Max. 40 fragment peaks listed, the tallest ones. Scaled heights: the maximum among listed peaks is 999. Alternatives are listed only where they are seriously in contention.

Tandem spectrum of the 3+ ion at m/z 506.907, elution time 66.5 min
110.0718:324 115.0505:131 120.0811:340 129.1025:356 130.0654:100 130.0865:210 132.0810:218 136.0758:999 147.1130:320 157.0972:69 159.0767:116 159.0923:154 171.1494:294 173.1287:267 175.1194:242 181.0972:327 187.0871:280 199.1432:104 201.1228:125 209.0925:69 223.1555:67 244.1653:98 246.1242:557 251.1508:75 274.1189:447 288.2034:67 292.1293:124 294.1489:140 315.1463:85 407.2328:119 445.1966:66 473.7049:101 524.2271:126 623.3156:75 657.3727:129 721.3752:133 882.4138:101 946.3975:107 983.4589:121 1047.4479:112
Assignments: y1 +R = 175.1194, y2 +I = 288.2034, y7^2 = 445.1966, y8 +G = 946.3975, y8^2 = 473.7049, y9 +T = 1047.4479, y9^2 = 524.2271, b2 +SW = 274.1189, y9-64 = 983.4589, a2 = 246.1242, imm. H = 110.0718, imm. W = 159.0923
Rank 1: SWVVTGSDDM[Oxidation]HIR, very strong, 99%
Modified residues: oxidation on M10
Chemical formula: C64H99N19O22S
Explained intensity: 31%
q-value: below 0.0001
Taxon: Caenorhabditis elegans
Order not fixed by the main ion series: S1-W2, S7-H11

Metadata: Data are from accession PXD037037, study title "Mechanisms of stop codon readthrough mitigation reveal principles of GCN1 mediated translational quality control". Species in the dataset: Caenorhabditis elegans and Homo sapiens. The sample was digested using trypsin. Spectra were acquired by HCD fragmentation; the instrument was Q Exactive HF.